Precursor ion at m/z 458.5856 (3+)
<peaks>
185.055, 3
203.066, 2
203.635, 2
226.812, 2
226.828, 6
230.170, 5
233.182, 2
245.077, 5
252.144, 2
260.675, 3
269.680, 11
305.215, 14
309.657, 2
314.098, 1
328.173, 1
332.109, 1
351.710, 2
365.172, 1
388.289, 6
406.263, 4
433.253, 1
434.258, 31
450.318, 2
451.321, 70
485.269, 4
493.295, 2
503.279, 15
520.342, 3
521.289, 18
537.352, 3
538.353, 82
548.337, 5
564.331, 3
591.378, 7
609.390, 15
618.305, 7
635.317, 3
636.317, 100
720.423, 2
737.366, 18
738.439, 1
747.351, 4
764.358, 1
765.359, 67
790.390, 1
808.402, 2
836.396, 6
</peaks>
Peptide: (+304.21)-ESDEASK(+304.21)
Est. probability: 99%
Molecular formula: C45[13C]14H98N10[15N]4O22
Calculated mass: 1372.7331 Da
Explained intensity: 90%
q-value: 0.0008
Measured neutral mass: 1372.735 Da
Stretches of unproven order: none
Fragment assignments: 451.321 is y1+; 538.353 is y2+; 269.680 is y2++; 609.390 is y3+; 738.439 is y4+; 434.258 is b1+; 521.289 is b2+; 636.317 is b3+; 765.359 is b4+; 836.396 is b5+; 520.342 is y2-H2O+; 260.675 is y2-H2O++; 591.378 is y3-H2O+; 720.423 is y4-H2O+; 503.279 is b2-H2O+; 618.305 is b3-H2O+; 747.351 is b4-H2O+; 406.263 is a1+; 493.295 is a2+; 737.366 is a4+; 808.402 is a5+; 185.055 is internal SD-H2O; 203.066 is internal SD; 245.077 is internal DE; 314.098 is internal SDE-H2O; 332.109 is internal SDE; 305.215 is cleaved tag

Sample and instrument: Digest: trypsin. MS used: Orbitrap Fusion Lumos.